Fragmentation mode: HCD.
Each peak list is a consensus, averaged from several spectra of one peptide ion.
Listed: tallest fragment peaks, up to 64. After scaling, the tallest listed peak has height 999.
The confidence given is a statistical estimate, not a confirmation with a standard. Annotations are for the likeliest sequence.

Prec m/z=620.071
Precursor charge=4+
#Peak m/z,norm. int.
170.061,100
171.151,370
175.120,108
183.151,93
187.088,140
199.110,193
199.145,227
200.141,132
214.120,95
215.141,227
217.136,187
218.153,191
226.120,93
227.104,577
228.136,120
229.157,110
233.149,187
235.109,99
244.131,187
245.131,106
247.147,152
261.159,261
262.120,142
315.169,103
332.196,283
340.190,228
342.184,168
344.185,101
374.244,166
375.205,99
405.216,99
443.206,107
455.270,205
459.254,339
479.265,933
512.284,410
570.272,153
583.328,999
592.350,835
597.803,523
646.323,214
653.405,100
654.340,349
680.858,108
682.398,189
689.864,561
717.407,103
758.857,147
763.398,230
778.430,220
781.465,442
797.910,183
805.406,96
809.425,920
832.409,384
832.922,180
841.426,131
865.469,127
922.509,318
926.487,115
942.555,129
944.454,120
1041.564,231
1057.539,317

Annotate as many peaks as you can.
y2 +AK at 218.153; y3 +N at 332.196; y4 +F at 479.265; y5 +L at 592.350; y6 +W at 778.430; y7 +S at 865.469; y15+++ at 583.328; b2 +YA at 235.109; b4 +AH at 443.206; b9 at 944.454; b10 +L at 1057.539; b11++ +H at 597.803; b12++ +L at 654.340; b13++ +A at 689.864; b14++ +F at 763.398; y2-H2O at 200.141; y3-NH3 at 315.169; b13-H2O++ at 680.858; b15-H2O++ at 797.910; b16-H2O++ at 841.426; internal TL at 215.141; internal LF at 261.159; internal FN at 262.120; internal LFN at 375.205

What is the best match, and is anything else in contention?
YAAHTADTLLHLAFSSWLFNAK, probability 99%

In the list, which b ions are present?
b2, b4, b9, b10, b11, b12, b13 and b14.